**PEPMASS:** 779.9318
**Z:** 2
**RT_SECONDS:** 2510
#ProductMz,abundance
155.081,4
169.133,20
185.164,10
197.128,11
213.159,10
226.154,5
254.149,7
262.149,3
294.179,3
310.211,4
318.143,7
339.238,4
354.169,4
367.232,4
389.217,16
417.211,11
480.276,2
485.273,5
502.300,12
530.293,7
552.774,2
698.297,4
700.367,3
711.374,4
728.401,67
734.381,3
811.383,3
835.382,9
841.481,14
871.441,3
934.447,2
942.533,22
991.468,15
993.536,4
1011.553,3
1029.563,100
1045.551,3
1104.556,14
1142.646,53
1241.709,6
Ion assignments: 155.081 int GP | 169.133 int PV-CO | 185.164 int VI-CO | 197.128 int PV | 213.159 int VI | 254.149 int GPV | 262.149 y2 | 310.211 int PVI | 318.143 b3 | 367.232 int GPVI | 389.217 a4 | 417.211 b4 | 502.300 a5 | 530.293 b5 | 700.367 b7-H2O | 711.374 y6-NH3 | 728.401 y6 | 841.481 y7 | 942.533 y8 | 1011.553 y9-H2O | 1029.563 y9 | 1142.646 y10 | 1241.709 y11
Best match: YGPVISTIPQQLSR - 0.99
Modifications: none
Elemental formula: C70H115N19O21
Monoisotopic mass: 1557.8515 Da
Bonds covered: 7 of 13
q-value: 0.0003
Order not shown by the fragments: Y1-P3, P9-L12, S13-R14

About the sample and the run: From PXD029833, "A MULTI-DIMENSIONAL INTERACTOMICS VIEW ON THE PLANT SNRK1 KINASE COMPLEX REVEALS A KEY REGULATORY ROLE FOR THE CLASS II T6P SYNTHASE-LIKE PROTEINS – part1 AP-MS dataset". Sample from Arabidopsis thaliana. Digestion protease: trypsin.